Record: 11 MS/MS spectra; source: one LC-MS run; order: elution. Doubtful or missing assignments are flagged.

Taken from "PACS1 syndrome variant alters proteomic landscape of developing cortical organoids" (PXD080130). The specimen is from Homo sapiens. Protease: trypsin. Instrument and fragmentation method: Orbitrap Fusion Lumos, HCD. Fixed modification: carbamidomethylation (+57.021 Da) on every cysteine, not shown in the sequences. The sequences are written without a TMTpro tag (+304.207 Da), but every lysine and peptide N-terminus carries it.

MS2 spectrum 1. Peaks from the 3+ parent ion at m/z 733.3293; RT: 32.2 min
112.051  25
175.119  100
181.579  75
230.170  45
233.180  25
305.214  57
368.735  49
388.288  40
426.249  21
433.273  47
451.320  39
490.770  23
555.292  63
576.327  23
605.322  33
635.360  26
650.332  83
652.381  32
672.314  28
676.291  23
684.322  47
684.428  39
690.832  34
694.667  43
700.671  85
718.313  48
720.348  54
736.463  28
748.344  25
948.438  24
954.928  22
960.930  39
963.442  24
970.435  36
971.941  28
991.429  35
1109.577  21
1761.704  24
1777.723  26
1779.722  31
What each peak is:
mz,ion
175.119,y1
736.463,y3
368.735,y3++
426.249,y4++
490.770,y5++
1109.577,y6
555.292,y6++
433.273,b1
605.322,b3
720.348,b4
690.832,y9-H3PO4++
748.344,y10-H3PO4++
991.429,b7-H3PO4
963.442,b12-H3PO4++
700.671,parent-H3PO4+++
305.214,tag ion
Interpretation: QGDDS[Phospho]SDEEDKER, moderate / QGDDSS[Phospho]DEEDKER, very weak

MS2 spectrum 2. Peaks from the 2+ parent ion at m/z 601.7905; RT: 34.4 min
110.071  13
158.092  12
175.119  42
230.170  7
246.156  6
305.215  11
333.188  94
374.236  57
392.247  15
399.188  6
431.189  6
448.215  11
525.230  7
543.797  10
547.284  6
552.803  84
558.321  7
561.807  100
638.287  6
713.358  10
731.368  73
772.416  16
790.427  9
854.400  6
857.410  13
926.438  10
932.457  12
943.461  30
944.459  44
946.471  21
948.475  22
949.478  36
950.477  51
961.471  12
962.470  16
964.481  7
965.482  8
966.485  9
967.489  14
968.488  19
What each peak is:
mz,ion
175.119,y1
246.156,y2
333.188,y3
448.215,y4
547.284,y5
731.368,y7
158.092,y1-NH3
431.189,y4-NH3
713.358,y7-H2O
558.321,b3-H3PO4
638.287,b3-H2O
772.416,b5-H3PO4
552.803,parent-H3PO4++
399.188,PSVD internal
305.215,tag ion
Interpretation: S[Phospho]PSVDSAR, very strong

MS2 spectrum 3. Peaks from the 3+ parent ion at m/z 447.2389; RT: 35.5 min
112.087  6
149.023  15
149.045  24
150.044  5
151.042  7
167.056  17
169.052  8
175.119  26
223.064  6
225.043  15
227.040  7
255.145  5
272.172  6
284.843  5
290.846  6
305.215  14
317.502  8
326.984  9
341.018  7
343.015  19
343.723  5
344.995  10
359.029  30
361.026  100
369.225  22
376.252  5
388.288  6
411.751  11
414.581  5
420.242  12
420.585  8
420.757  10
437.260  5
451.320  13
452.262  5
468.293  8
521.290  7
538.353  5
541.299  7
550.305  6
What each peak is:
mz,ion
175.119,y1
272.172,y2
369.225,y3
420.242,b1
521.290,b2
255.145,y2-NH3
452.262,y4-H3PO4
411.751,y7-H3PO4++
437.260,b5-H3PO4++
414.581,parent-H3PO4+++
112.087,imm R-NH3
305.215,tag ion
Interpretation: DTLRT[Phospho]PPR, very strong

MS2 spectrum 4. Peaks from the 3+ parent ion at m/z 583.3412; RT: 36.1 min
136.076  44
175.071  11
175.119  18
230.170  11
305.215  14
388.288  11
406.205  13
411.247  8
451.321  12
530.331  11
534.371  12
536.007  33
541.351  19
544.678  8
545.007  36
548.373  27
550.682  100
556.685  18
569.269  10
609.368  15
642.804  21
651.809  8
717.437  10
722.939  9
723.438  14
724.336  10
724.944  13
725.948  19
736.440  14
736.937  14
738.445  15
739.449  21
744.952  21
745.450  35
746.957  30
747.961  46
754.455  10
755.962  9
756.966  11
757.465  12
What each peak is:
mz,ion
451.321,y1
548.373,y2
550.682,parent-H3PO4+++
305.215,tag ion
Interpretation: RT[Phospho]STLTRPK, very weak / RTS[Phospho]TLTRPK, very weak / RTST[Phospho]LTRPK, very weak / RTSTLT[Phospho]RPK, very weak

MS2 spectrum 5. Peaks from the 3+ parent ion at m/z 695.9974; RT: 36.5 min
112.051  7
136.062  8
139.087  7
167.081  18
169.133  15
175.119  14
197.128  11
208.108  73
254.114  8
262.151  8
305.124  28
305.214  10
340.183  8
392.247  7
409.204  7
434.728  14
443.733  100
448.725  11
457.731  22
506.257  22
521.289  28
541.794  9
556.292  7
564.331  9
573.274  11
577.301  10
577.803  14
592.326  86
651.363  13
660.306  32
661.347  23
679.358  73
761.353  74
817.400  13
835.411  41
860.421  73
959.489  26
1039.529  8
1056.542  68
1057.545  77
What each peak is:
mz,ion
175.119,y1
262.151,y2
573.274,y5
660.306,y6
761.353,y7
860.421,y8
959.489,y9
1056.542,y10
577.301,y11++
392.247,b1
521.289,b2
592.326,b3
679.358,b4
661.347,b4-H2O
835.411,b6-H3PO4
564.331,a3
651.363,a4
169.133,PV-CO internal
197.128,PV internal
305.214,tag ion
1057.545,y10 isotope
Interpretation: SEASSS[Phospho]PPVVTSSSHSR, strong / SEASS[Phospho]SPPVVTSSSHSR, very weak

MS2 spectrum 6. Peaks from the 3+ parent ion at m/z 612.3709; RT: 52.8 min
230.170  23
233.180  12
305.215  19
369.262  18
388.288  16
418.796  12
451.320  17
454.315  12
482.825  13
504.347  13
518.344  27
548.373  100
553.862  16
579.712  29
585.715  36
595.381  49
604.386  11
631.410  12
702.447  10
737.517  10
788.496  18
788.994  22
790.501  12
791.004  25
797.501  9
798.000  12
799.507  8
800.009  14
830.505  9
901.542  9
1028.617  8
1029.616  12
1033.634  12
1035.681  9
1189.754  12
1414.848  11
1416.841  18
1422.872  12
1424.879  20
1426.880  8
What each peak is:
mz,ion
451.320,y1
548.373,y2
737.517,b1
369.262,b1++
418.796,b2++
454.315,b3++
482.825,b4++
1035.681,b5
518.344,b5++
553.862,b6++
631.410,y3-H3PO4
702.447,y4-H3PO4
830.505,y6-H3PO4
901.542,y7-H3PO4
1189.754,b7-H3PO4
595.381,b7-H3PO4++
579.712,parent-H3PO4+++
305.215,tag ion
Interpretation: KVAGAAT[Phospho]PK, very strong

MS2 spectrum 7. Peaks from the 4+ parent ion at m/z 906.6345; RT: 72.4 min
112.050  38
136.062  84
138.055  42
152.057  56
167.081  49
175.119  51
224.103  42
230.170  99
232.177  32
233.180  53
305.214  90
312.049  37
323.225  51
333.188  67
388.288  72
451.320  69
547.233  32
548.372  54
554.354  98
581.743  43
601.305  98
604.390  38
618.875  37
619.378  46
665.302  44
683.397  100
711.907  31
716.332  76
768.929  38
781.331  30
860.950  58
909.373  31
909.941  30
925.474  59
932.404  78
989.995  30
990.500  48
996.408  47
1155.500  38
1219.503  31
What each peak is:
mz,ion
175.119,y1
333.188,y3
665.302,y6
909.373,y8
996.408,y9
547.233,y10++
554.354,b4++
618.875,b5++
683.397,b6++
711.907,b7++
768.929,b9++
909.941,b11++
601.305,y6-CH4SO
716.332,y7-CH4SO
932.404,y9-CH4SO
581.743,y11-H3PO4++
1219.503,y12-H3PO4
860.950,b11-H3PO4++
925.474,b12-H3PO4++
989.995,b13-H3PO4++
305.214,tag ion
619.378,b5++ isotope
990.500,b13-H3PO4++ isotope
Interpretation: EKLQEEGGGS[Phospho]DEEETGS[Phospho]PSEDGM[Oxidation]QSAR, very strong

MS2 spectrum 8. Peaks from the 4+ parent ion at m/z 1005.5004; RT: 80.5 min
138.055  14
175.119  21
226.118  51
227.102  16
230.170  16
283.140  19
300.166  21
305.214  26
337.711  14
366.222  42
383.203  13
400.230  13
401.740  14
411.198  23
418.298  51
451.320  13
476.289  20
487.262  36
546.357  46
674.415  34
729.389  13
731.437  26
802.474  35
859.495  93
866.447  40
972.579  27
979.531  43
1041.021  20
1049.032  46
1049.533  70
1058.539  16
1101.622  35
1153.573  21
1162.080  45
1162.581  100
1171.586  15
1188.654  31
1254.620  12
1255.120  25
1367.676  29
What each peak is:
mz,ion
175.119,y1
400.230,y3
487.262,y4
729.389,y6
866.447,y7
979.531,y8
418.298,b1
546.357,b2
674.415,b3
731.437,b4
802.474,b5
859.495,b6
972.579,b7
1101.622,b8
1188.654,b9
383.203,y3-NH3
1049.032,y19-H3PO4++
1162.080,y21-H3PO4++
1254.620,y23-H3PO4++
226.118,PQ internal
227.102,PE internal
283.140,PQG internal
411.198,PQGQ internal
305.214,tag ion
1049.533,y19-H3PO4++ isotope
1162.581,y21-H3PO4++ isotope
1255.120,y23-H3PO4++ isotope
Interpretation: LQQGAGLESPQGQPEPGAAS[Phospho]PQRQQDLHLESPQR, very strong

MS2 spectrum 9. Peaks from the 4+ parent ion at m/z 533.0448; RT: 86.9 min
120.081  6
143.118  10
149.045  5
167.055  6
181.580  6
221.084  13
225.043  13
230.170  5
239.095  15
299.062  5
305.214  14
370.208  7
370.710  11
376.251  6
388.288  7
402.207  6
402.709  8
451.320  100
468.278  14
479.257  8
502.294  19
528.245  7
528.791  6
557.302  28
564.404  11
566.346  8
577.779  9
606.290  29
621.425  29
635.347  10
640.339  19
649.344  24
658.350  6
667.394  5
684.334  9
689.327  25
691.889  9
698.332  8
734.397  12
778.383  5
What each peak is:
mz,ion
451.320,y1
564.404,y2
621.425,y3
376.251,b1
528.245,b7++
577.779,b8++
606.290,b9++
698.332,b11++
502.294,b3-H3PO4
479.257,b7-H3PO4++
557.302,b9-H3PO4++
649.344,b11-H3PO4++
689.327,b11-H2O++
734.397,b13-H3PO4++
528.791,parent-NH3++++
468.278,PSLGL internal
305.214,tag ion
Interpretation: AGS[Phospho]PSRDVGPSLGLK, strong

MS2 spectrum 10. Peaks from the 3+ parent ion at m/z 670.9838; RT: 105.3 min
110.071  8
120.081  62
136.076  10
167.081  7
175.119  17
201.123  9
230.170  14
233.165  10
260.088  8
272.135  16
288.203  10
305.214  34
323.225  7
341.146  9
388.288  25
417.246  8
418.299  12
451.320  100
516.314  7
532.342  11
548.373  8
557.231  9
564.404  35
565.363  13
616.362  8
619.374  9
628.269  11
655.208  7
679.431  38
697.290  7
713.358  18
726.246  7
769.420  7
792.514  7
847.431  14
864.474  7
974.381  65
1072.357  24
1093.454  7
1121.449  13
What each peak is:
mz,ion
175.119,y1
288.203,y2
417.246,y3
516.314,y4
418.299,b1
532.342,b2
619.374,b3
847.431,y7-H3PO4
120.081,imm F
305.214,tag ion
Interpretation: LNSSGSSEDS[Phospho]FVEIR, moderate / LNSS[Phospho]GSSEDSFVEIR, very weak / LNSSGS[Phospho]SEDSFVEIR, very weak

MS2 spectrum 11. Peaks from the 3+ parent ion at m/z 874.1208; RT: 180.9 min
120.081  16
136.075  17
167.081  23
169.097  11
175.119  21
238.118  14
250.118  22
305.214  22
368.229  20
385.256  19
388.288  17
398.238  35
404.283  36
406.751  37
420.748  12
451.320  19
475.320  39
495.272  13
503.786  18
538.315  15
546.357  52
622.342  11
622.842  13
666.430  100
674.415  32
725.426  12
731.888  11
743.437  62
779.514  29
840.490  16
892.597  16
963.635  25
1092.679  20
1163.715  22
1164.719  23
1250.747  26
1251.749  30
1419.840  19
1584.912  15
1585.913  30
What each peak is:
mz,ion
175.119,y1
385.256,y3
666.430,y6
779.514,y7
892.597,y8
963.635,y9
1092.679,y10
1163.715,y11
1250.747,y12
404.283,b1
475.320,b2
546.357,b3
674.415,b4
368.229,y3-NH3
1584.912,y16-H3PO4
743.437,b5-H3PO4
840.490,b6-H3PO4
169.097,PA internal
305.214,tag ion
1164.719,y11 isotope
1251.749,y12 isotope
Interpretation: VAAQS[Phospho]PPS[Phospho]PASAEALLPALPLR, very strong